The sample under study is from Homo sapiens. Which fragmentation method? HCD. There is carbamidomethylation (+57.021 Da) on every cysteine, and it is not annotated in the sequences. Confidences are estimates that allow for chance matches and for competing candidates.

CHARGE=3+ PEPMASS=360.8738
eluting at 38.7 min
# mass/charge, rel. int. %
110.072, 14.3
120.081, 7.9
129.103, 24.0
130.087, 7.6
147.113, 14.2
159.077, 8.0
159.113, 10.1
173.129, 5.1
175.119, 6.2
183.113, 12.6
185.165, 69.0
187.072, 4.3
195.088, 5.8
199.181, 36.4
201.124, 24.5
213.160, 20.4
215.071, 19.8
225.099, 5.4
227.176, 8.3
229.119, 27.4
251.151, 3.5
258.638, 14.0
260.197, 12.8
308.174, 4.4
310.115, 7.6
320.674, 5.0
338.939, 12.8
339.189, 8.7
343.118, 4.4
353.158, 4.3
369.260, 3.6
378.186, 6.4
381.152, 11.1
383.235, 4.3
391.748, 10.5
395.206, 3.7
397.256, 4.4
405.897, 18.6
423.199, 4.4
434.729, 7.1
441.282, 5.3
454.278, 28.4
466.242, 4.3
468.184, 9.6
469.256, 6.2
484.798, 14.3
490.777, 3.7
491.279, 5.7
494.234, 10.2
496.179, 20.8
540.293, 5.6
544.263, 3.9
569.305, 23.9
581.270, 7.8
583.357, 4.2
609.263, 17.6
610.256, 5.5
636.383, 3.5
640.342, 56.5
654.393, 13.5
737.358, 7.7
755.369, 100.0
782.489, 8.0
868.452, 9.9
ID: VLLDADGHIK
Estimated probability: 99%
Modified residues: none; Calculated mass: 1079.5975 Da; Mass error: +1.9 ppm; From protein: Protein kinase C zeta type (PRKCZ, Q05513); Position in protein: 382-391; Taxon: Homo sapiens; Measured neutral mass: 1079.600 Da; Order taken from the database: V1-L2
Ions assigned:
ion	m/z
Imm-H	110.072
y_1-H2O	129.103
y_1-NH3	130.087
y_1	147.113
internal DA-CO	159.077
a_2	185.165
internal DA	187.072
internal GH	195.088
internal LL-CO	199.181
internal LD-CO	201.124
b_2	213.160
internal LL	227.176
internal LD	229.119
internal HI	251.151
y_2	260.197
internal GHI	308.174
internal DGH	310.115
y_6++	320.674
y_7++	378.186
internal ADGH	381.152
y_3	397.256
internal DGHI	423.199
y_8++	434.729
y_4	454.278
y_5	569.305
y_6	640.342
y_7-H2O	737.358
y_7	755.369
y_8	868.452